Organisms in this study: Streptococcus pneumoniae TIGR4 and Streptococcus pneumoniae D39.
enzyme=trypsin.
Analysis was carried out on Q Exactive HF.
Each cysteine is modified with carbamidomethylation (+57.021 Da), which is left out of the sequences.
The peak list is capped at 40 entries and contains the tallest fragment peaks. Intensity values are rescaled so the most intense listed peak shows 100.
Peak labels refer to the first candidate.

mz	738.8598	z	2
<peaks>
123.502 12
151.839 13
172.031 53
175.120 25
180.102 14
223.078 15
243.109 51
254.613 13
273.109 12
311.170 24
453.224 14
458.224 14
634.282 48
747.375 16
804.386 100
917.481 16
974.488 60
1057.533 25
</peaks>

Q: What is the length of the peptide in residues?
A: Number of residues: 15.

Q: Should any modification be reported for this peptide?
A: Yes, it bears oxidation on M5.

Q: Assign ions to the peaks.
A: 175.120: y_1, 243.109: b_3, 634.282: y_6, 747.375: y_7, 804.386: y_8, 917.481: y_9, 974.488: y_10, 1057.533: y_11-CH4SO

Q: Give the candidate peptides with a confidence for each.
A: GNALM(+15.99)GIGIGSGEER, probability 0.99

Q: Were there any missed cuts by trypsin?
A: None.